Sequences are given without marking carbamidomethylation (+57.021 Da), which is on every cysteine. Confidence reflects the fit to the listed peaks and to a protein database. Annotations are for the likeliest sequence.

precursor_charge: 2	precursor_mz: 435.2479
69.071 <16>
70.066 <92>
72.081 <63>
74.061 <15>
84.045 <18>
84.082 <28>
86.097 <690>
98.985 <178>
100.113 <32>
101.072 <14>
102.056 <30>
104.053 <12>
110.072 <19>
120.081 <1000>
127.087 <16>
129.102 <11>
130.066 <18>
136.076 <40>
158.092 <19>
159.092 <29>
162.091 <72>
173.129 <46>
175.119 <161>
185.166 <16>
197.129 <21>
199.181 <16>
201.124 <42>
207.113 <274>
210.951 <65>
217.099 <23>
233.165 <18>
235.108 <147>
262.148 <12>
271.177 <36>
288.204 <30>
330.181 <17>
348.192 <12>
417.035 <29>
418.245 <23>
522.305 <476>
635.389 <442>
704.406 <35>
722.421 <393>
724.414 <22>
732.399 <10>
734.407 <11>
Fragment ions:
| m/z | ion |
|---|---|
| 86.097 | immonium L/I |
| 120.081 | immonium F |
| 158.092 | y1-NH3 |
| 173.129 | internal-SI-CO |
| 175.119 | y1 |
| 201.124 | internal-SI |
| 207.113 | a2 |
| 217.099 | b2-H2O |
| 235.108 | b2 |
| 271.177 | y2-NH3 |
| 288.204 | y2 |
| 330.181 | b3-H2O |
| 348.192 | b3 |
| 418.245 | y3-NH3 |
| 522.305 | y4 |
| 635.389 | y5 |
| 704.406 | y6-H2O |
| 722.421 | y6 |
Ranking:
1. FSISFIR, probability 0.99
Formula: C42H64N10O10
Mass error: +0.6 ppm
Explained intensity: 81%
Bond coverage: 5 of 6
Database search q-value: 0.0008
Measured neutral mass: 868.481 Da
Order taken from the database: S4-F5

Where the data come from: The sample was taken from Enterobacter cloacae. Cells treated overnight with probe plus NV716 were bead-lysed, clicked to desthiobiotin-PEG3-azide and enriched on streptavidin. Proteins ran briefly into a NuPAGE gel and were trypsin digested. LC-MS/MS ran on a Q Exactive Plus with HCD, label-free quantification. Sample details: strain: ATCC 23355; material: cell lysate; extract: streptavidin enrichment of click-labelled proteins. The digestion used trypsin. Recorded on Q Exactive Plus. Charge deconvolution was applied to those fragments whose charge was readable.